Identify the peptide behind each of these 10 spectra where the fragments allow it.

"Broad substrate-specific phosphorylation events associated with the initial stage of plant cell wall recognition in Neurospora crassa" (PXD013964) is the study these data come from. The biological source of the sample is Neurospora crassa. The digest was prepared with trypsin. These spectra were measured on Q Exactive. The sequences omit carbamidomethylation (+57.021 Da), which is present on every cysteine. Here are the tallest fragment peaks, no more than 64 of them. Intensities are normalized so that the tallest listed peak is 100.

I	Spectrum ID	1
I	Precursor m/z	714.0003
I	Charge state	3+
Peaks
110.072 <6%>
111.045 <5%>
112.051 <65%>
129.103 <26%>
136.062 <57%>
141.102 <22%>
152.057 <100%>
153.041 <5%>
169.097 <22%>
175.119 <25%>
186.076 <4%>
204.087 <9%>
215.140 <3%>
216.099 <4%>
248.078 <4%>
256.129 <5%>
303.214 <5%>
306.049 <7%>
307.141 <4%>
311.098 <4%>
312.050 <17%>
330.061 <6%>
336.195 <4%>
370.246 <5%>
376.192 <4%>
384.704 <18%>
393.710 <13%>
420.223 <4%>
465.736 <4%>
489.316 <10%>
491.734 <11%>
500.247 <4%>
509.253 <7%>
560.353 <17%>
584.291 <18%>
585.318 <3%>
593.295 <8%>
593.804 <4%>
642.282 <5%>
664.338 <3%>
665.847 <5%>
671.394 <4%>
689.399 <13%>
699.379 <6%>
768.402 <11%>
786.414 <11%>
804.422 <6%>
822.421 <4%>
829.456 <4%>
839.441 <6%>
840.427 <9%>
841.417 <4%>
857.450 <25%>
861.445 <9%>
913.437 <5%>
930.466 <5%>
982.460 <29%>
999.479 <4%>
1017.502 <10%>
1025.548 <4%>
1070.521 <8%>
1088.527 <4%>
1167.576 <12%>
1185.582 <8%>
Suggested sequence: KLQNTNSAPASS(ph)GDEASVKR
P(correct): 0.90
Elemental formula: C83H143N28O36P
Marked peaks: {"y1": 175.12, "y2": 303.21, "y4": 489.32, "y5": 560.35, "y6": 689.40, "y7": 804.42, "y8": 861.45, "y12++": 642.28, "b3": 370.25, "b6": 699.38, "b7": 786.41, "b7++": 393.71, "b8": 857.45, "b10": 1025.55, "y6-H2O++": 336.20, "y9-H3PO4": 930.47, "y9-H3PO4++": 465.74, "y10-H3PO4": 1017.50, "y10-H3PO4++": 509.25, "y11-H3PO4": 1088.53, "y12-H3PO4": 1185.58, "y12-H3PO4++": 593.30, "b7-H2O": 768.40, "b7-H2O++": 384.70, "b8-H2O": 839.44, "b8-NH3": 840.43, "b8-H2O++": 420.22, "a8": 829.46, "internal SAP": 256.13}

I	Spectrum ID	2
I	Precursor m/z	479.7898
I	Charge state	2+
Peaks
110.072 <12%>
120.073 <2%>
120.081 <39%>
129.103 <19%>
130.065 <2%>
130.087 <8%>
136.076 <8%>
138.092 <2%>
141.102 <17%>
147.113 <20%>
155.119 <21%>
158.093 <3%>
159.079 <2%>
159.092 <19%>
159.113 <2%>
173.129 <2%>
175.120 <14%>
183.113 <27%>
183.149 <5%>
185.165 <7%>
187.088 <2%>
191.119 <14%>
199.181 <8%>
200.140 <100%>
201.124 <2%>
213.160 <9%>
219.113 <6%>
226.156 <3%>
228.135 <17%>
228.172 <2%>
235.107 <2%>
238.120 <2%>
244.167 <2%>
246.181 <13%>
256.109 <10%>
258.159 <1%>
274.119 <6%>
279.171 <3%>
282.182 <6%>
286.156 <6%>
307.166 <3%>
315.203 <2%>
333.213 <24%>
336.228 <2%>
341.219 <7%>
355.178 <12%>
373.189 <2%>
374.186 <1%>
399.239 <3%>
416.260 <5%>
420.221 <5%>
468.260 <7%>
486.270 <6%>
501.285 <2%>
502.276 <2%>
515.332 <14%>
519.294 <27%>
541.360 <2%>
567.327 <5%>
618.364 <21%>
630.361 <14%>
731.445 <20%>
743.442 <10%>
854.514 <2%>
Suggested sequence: NIIVWSVK
P(correct): 0.99
Elemental formula: C46H75N11O11
Marked peaks: {"y1": 147.11, "y2": 246.18, "y3": 333.21, "y4": 519.29, "y5": 618.36, "y6": 731.45, "b2": 228.14, "b3": 341.22, "y1-H2O": 129.10, "y1-NH3": 130.09, "y2-H2O": 228.17, "y3-H2O": 315.20, "y4-H2O": 501.29, "a2": 200.14, "internal IV-CO": 185.17, "internal IV": 213.16, "internal WS-H2O": 256.11, "internal VW-CO": 258.16, "internal WS": 274.12, "internal VW": 286.16, "internal VWS-H2O": 355.18, "internal VWS": 373.19, "internal IVW": 399.24, "internal IVWS": 486.27, "W immonium": 159.09}

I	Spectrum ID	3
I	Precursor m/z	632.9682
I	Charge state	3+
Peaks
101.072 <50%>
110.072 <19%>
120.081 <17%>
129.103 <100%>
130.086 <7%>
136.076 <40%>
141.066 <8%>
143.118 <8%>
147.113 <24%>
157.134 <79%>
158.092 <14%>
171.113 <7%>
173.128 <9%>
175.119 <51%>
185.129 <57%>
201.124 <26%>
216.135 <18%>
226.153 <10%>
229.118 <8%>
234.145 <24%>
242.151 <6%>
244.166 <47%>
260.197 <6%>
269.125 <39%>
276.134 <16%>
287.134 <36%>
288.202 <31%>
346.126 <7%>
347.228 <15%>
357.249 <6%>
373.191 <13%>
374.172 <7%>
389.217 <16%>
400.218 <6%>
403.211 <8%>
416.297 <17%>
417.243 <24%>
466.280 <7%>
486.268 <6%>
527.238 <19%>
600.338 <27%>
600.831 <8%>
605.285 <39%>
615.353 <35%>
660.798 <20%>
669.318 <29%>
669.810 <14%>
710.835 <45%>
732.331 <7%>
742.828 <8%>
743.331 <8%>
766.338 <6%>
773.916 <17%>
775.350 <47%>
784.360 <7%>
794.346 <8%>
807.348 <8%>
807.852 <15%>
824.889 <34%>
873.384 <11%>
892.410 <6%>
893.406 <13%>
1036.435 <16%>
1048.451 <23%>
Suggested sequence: ALVEM(ox)QGVYCGNRPMR
P(correct): 0.99
Elemental formula: C78H129N25O24S3
Marked peaks: {"y1": 175.12, "y3": 403.21, "y8++": 527.24, "y10++": 605.29, "y11++": 669.32, "y12++": 742.83, "y13++": 807.35, "b2": 185.13, "y1-NH3": 158.09, "y7-NH3": 873.38, "y8-NH3": 1036.44, "y11-NH3++": 660.80, "y12-CH4SO++": 710.84, "y13-CH4SO++": 775.35, "a2": 157.13, "Q immonium": 101.07, "Y immonium": 136.08, "y12++ isotope": 743.33, "y13++ isotope": 807.85}

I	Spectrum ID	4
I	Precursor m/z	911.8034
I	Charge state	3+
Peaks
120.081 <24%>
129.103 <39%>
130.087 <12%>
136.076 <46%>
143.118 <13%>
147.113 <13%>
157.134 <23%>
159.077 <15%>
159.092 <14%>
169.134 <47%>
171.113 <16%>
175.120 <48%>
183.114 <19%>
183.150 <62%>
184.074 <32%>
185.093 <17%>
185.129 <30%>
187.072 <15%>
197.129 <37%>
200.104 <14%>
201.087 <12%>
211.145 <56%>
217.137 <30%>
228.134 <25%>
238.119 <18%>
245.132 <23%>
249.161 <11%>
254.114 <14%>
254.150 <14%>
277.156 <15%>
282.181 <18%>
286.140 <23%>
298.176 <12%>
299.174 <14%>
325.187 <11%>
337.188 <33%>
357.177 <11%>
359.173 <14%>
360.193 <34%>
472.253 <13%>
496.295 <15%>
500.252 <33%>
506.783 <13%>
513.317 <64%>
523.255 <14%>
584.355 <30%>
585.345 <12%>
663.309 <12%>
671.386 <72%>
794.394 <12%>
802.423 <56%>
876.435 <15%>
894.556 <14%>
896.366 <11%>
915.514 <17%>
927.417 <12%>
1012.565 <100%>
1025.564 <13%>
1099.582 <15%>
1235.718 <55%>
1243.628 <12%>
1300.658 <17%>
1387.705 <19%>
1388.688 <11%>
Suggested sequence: LSAPVYYPSSPLASGGSSPLMSAPIQR
P(correct): 0.90
Elemental formula: C122H193N31O38S
Marked peaks: {"y1": 175.12, "y4": 513.32, "y5": 584.36, "y6": 671.39, "y7": 802.42, "y8": 915.51, "y9": 1012.57, "y9++": 506.78, "y10": 1099.58, "y13": 1300.66, "y14": 1387.71, "y4-NH3": 496.30, "b2-H2O": 183.11, "b3-H2O": 254.15, "internal PLA": 282.18, "internal SPL": 298.18, "internal PVY": 360.19, "internal PLMSA": 500.25, "internal PVYY": 523.26, "Y immonium": 136.08}

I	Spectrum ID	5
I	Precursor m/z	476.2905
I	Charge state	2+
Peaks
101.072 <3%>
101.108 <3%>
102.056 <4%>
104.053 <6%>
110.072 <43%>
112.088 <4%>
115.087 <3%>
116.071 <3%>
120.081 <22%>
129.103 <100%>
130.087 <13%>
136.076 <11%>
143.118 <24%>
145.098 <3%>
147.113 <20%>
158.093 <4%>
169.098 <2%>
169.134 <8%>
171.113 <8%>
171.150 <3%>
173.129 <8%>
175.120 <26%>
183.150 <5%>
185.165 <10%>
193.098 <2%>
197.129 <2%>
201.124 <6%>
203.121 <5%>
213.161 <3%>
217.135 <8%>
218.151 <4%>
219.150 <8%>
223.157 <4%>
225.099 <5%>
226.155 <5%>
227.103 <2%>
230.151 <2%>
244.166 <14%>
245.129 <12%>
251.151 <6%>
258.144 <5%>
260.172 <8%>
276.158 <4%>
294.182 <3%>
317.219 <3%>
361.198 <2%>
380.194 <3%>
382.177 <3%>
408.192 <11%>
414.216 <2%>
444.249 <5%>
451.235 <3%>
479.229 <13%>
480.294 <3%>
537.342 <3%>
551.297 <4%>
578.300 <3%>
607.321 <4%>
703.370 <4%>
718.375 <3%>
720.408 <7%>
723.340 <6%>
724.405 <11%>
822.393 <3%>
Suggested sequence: VKPFYAVK
P(correct): 0.80
Marked peaks: {"y1": 147.11, "y3": 317.22, "y6": 724.41, "y1-H2O": 129.10, "y1-NH3": 130.09, "K immonium": 101.11, "F immonium": 120.08, "Y immonium": 136.08}

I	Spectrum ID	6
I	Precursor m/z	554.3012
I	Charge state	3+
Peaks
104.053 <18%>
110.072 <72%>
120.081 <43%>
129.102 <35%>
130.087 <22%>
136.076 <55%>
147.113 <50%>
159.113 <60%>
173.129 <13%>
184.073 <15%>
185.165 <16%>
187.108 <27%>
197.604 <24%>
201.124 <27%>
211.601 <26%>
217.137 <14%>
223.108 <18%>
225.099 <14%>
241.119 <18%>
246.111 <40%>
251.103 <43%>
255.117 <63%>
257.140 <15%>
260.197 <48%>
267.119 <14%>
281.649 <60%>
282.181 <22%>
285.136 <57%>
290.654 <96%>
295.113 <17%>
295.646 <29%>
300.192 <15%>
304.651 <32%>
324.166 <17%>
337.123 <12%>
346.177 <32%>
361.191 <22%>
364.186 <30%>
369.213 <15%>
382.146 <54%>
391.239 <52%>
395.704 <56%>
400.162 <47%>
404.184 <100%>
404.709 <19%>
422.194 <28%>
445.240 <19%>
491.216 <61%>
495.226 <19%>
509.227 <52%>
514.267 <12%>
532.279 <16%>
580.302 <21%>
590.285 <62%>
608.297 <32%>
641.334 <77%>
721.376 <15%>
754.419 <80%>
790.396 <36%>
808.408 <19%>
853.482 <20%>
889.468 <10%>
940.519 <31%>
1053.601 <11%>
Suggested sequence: HFHSVLSVLSYMLK
P(correct): 0.99
Elemental formula: C78H121N19O19S
Marked peaks: {"y1": 147.11, "y2": 260.20, "y3": 391.24, "y5": 641.33, "y6": 754.42, "y7": 853.48, "y8": 940.52, "y9": 1053.60, "b2": 285.14, "b3": 422.19, "b3++": 211.60, "b4": 509.23, "b4++": 255.12, "b5": 608.30, "b5++": 304.65, "b6": 721.38, "b6++": 361.19, "b7": 808.41, "b7++": 404.71, "y1-H2O": 129.10, "y1-NH3": 130.09, "b3-H2O": 404.18, "b4-H2O": 491.22, "b4-H2O++": 246.11, "b5-H2O": 590.29, "b5-H2O++": 295.65, "b7-H2O": 790.40, "b7-H2O++": 395.70, "b8-H2O": 889.47, "b8-H2O++": 445.24, "a2": 257.14, "a5": 580.30, "internal SV-CO": 159.11, "internal LS-CO": 173.13, "internal SV": 187.11, "internal LS": 201.12, "internal SY-CO": 223.11, "internal HS": 225.10, "internal SY": 251.10, "internal YM-CO": 267.12, "internal SVL-H2O": 282.18, "internal YM": 295.11, "internal SVL": 300.19, "internal HSV": 324.17, "internal LSY-H2O": 346.18, "internal LSY": 364.19, "internal SYM": 382.15, "internal LSYM": 495.23, "M immonium": 104.05, "H immonium": 110.07, "F immonium": 120.08, "Y immonium": 136.08}

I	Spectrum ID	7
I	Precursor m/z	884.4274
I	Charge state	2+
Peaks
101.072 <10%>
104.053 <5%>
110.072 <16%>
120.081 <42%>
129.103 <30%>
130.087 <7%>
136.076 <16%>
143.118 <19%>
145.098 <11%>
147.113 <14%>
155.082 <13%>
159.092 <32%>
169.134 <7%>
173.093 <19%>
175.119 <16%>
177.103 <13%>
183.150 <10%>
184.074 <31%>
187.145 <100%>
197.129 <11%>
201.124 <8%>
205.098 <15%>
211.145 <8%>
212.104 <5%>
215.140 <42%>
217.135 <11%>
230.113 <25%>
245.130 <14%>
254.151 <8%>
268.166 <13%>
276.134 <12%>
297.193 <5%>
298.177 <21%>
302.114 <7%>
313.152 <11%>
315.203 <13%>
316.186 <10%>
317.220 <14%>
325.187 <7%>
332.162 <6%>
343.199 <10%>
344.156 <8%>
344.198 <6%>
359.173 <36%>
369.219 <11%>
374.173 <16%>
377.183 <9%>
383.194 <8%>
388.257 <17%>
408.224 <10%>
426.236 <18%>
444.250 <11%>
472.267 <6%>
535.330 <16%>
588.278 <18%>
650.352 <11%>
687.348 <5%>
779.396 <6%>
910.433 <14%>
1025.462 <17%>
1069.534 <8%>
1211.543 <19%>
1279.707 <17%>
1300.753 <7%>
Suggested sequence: TITAGIWDMEDFAGIK
P(correct): 0.90
Elemental formula: C80H122N18O25S
Marked peaks: {"y1": 147.11, "y3": 317.22, "y4": 388.26, "y5": 535.33, "y6": 650.35, "y7": 779.40, "y8": 910.43, "y9": 1025.46, "y10": 1211.54, "b2": 215.14, "b3": 316.19, "b5": 444.25, "y1-H2O": 129.10, "y1-NH3": 130.09, "b2-H2O": 197.13, "b3-H2O": 298.18, "b4-H2O": 369.22, "b5-H2O": 426.24, "a2": 187.15, "internal TA-CO": 145.10, "internal TA-H2O": 155.08, "internal TA": 173.09, "internal TAG-H2O": 212.10, "internal TAG": 230.11, "internal FAG": 276.13, "internal WD": 302.11, "internal ITAG": 343.20, "M immonium": 104.05, "F immonium": 120.08, "W immonium": 159.09}

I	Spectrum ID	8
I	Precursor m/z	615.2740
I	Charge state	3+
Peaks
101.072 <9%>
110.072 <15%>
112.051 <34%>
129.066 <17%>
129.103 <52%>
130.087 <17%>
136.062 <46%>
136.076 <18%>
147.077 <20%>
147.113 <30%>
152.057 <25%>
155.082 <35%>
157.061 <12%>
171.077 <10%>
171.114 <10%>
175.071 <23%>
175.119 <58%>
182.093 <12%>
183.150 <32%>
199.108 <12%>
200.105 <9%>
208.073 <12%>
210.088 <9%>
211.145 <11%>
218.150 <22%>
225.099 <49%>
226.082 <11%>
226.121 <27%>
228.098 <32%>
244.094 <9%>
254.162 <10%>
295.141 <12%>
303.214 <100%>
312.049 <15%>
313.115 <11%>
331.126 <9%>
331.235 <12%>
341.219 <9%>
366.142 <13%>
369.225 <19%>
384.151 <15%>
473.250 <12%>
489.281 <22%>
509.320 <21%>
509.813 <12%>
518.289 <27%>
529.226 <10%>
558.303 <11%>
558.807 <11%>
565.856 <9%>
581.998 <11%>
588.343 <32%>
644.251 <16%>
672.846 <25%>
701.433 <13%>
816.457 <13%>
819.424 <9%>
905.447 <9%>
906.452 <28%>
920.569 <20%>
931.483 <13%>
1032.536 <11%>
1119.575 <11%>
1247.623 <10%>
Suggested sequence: SSS(ph)SAPGASTDDLVADKR
P(correct): 0.40
Not ruled out: SSSS(ph)APGASTDDLVADKR, probability 0.40; SS(ph)SSAPGASTDDLVADKR, probability 0.10; S(ph)SSSAPGASTDDLVADKR, probability 0.10
The fragments leave the site open.
Marked peaks for the leading candidate: {"y1": 175.12, "y2": 303.21, "y4": 489.28, "y5": 588.34, "y6": 701.43, "y7": 816.46, "y8": 931.48, "y9": 1032.54, "y10": 1119.58, "y12": 1247.62, "y13++": 672.85, "b2": 175.07, "b2-H2O": 157.06, "b3-H3PO4": 244.09, "b4-H3PO4": 331.13, "a2": 147.08, "internal APG": 226.12, "internal PGASTD": 529.23}

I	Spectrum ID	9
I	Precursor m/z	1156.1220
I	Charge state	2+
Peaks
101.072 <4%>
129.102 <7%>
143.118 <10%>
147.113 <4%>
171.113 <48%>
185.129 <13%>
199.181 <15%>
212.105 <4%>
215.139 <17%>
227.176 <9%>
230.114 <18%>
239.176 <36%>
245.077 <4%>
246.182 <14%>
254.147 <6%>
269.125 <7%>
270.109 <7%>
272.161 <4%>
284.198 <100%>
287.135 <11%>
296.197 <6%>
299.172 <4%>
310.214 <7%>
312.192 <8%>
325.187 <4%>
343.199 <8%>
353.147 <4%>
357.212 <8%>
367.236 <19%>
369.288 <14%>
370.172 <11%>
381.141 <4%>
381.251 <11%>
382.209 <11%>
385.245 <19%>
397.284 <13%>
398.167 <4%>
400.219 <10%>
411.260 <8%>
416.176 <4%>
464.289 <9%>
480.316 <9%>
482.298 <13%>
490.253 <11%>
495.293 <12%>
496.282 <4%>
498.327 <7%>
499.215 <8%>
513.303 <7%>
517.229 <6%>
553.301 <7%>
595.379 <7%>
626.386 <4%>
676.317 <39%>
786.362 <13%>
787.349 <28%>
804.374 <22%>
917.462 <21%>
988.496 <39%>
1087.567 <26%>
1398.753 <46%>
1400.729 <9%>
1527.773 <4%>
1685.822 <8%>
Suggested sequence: VAIITQGTEPTIVAIQGEDEVK
P(correct): 0.99
Elemental formula: C101H171N25O36
Marked peaks: {"y1": 147.11, "y2": 246.18, "y4": 490.25, "y6": 676.32, "y7": 804.37, "y8": 917.46, "y9": 988.50, "y10": 1087.57, "y13": 1398.75, "b2": 171.11, "b3": 284.20, "b4": 397.28, "b5": 498.33, "b6": 626.39, "y1-H2O": 129.10, "y3-H2O": 357.21, "y7-H2O": 786.36, "y7-NH3": 787.35, "b5-H2O": 480.32, "a2": 143.12, "a4": 369.29, "internal AI": 185.13, "internal II-CO": 199.18, "internal TQ-H2O": 212.11, "internal IT": 215.14, "internal II": 227.18, "internal TQ": 230.11, "internal ED": 245.08, "internal TQG-H2O": 269.13, "internal TQG": 287.14, "internal IQG": 299.17, "internal PTI": 312.19, "internal ITQ-H2O": 325.19, "internal ITQ": 343.20, "internal TIVA": 385.25, "internal ITQG": 400.22, "internal PTIV": 411.26, "internal QGTE": 416.18, "internal PTIVA": 482.30, "internal PTIVAI": 595.38, "Q immonium": 101.07}

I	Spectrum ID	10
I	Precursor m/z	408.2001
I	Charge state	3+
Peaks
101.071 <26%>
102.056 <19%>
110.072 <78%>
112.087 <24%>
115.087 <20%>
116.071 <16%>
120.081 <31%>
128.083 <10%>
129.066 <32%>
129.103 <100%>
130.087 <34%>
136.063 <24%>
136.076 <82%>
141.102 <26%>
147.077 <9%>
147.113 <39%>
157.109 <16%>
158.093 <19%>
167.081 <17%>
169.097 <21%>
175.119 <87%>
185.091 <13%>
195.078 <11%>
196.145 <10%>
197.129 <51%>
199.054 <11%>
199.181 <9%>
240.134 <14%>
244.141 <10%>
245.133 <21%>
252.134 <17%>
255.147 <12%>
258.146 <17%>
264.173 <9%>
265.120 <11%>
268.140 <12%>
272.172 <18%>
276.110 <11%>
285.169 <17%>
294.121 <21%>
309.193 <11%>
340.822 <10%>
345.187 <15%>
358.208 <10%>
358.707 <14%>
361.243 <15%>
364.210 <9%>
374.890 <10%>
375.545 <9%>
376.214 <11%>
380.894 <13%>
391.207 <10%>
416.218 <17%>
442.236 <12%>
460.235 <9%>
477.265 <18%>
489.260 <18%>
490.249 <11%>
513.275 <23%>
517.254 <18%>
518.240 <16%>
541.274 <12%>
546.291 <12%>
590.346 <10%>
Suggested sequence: QIS(ph)SHITTQK
P(correct): 0.60
Not ruled out: QISS(ph)HITTQK, probability 0.40
The fragments leave the site open.
Marked peaks for the leading candidate: {"y1": 147.11, "y3": 376.21, "y4": 477.27, "y5": 590.35, "y6++": 364.21, "y1-H2O": 129.10, "y1-NH3": 130.09, "y2-NH3": 258.15, "y3-H2O": 358.21, "y4-NH3": 460.24, "y8-H3PO4++": 442.24, "b5-H3PO4++": 268.14, "a1": 101.07, "parent-H3PO4+++": 375.55, "H immonium": 110.07}